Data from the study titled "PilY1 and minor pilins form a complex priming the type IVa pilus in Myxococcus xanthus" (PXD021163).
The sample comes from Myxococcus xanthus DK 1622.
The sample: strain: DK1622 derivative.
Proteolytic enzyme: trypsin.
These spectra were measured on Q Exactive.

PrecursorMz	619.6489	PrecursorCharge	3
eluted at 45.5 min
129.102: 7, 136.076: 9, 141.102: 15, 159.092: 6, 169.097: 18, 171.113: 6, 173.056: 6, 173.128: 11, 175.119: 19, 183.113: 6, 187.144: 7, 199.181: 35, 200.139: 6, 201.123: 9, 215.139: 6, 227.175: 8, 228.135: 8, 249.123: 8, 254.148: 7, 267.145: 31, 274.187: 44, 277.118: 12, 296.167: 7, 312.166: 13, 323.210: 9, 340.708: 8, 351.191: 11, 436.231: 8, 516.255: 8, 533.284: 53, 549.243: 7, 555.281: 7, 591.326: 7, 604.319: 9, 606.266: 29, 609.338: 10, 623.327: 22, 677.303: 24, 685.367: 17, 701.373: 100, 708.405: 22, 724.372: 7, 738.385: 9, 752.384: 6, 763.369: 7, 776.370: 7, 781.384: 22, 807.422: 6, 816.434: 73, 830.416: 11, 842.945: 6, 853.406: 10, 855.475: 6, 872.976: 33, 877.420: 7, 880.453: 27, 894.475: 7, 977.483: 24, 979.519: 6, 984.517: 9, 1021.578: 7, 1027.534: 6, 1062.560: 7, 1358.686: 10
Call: GDPPKGQTVFEPAPGGFR [confident]
Molecular formula: C84H125N23O25
Cleavages seen: 9 of 17
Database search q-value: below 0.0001
Source protein: Methylenetetrahydrofolate reductase (metF, Q1D7X5)
Protein positions: 108-125
Neutral mass: 1855.925 Da
Stretches of unproven order: G1-D2, P3-T8, G15-F17
Assignments:
129.102: 7 <?>, 136.076: 9 <?>, 141.102: 15 <?>, 159.092: 6 <?>, 169.097: 18 <?>, 171.113: 6 <?>, 173.056: 6 <b2>, 173.128: 11 <?>, 175.119: 19 <y1>, 183.113: 6 <?>, 187.144: 7 <?>, 199.181: 35 <?>, 200.139: 6 <?>, 201.123: 9 <?>, 215.139: 6 <?>, 227.175: 8 <?>, 228.135: 8 <?>, 249.123: 8 <?>, 254.148: 7 <?>, 267.145: 31 <y5^2+>, 274.187: 44 <?>, 277.118: 12 <?>, 296.167: 7 <?>, 312.166: 13 <?>, 323.210: 9 <int(PPK)>, 340.708: 8 <?>, 351.191: 11 <y7^2+>, 436.231: 8 <y4>, 516.255: 8 <y5-NH3>, 533.284: 53 <y5>, 549.243: 7 <?>, 555.281: 7 <?>, 591.326: 7 <?>, 604.319: 9 <y6>, 606.266: 29 <?>, 609.338: 10 <int(PPKGQT)>, 623.327: 22 <?>, 677.303: 24 <?>, 685.367: 17 <?>, 701.373: 100 <y7>, 708.405: 22 <?>, 724.372: 7 <?>, 738.385: 9 <?>, 752.384: 6 <?>, 763.369: 7 <b8-H2O>, 776.370: 7 <?>, 781.384: 22 <b8>, 807.422: 6 <?>, 816.434: 73 <?>, 830.416: 11 <y8>, 842.945: 6 <y16^2+>, 853.406: 10 <?>, 855.475: 6 <?>, 872.976: 33 <?>, 877.420: 7 <?>, 880.453: 27 <b9>, 894.475: 7 <?>, 977.483: 24 <y9>, 979.519: 6 <?>, 984.517: 9 <?>, 1021.578: 7 <?>, 1027.534: 6 <?>, 1062.560: 7 <?>, 1358.686: 10 <?>
Probably co-isolated: ILGALRPAGDGLTPHDVR (3+, m/z 620.01): b2 227.175, y2 274.187, y5 623.327, y6 724.372, y8 894.475, b11 1021.578